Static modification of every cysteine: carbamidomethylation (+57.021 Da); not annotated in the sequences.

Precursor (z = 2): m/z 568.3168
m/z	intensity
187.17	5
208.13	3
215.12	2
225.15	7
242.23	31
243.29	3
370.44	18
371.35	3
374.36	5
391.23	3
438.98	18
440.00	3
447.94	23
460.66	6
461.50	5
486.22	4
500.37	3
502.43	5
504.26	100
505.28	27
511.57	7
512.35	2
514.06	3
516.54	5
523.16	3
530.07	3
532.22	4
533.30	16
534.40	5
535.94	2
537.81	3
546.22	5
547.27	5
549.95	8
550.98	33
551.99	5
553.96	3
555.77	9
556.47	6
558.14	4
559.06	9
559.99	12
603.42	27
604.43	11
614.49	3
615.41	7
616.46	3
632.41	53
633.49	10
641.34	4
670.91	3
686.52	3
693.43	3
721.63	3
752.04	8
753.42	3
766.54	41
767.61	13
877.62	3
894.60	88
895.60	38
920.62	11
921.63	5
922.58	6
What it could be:
  LQQYVPFAR(+14.02) | 0.99
Chemical formula: C54H82N14O13
Calculated monoisotopic mass: 1134.6186 Da
Precursor mass error: +0.4 ppm
Bond coverage: 4 of 8
Organism: Homo sapiens
Precursor neutral mass: 1134.619 Da
Order not fixed by the main ion series: L1-Q2, P6-R9
Assignments: 225.15 (b2-NH3) | 242.23 (b2) | 370.44 (b3) | 371.35 (b3 M+1) | 447.94 (y7 2+) | 504.26 (y4) | 505.28 (y4 M+1) | 533.30 (b4) | 534.40 (b4 M+1) | 603.42 (y5) | 604.43 (y5 M+1) | 614.49 (b5-H2O) | 615.41 (b5-NH3) | 616.46 (b5-NH3 M+1) | 632.41 (b5) | 633.49 (b5 M+1) | 766.54 (y6) | 767.61 (y6 M+1) | 877.62 (y7-NH3) | 894.60 (y7) | 895.60 (y7 M+1)

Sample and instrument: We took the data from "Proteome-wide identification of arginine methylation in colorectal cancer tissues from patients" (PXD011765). Sample organism: Homo sapiens. Conditions of this sample: material: colon tumour tissue, pooled from 10 patients; clinical group: colorectal cancer stage II and III. Digestion of the proteins employed trypsin. The mass spectrometer used was LTQ Orbitrap Velos, with CID as the fragmentation method. Fragment masses are of low resolution, good to about 0.5 m/z.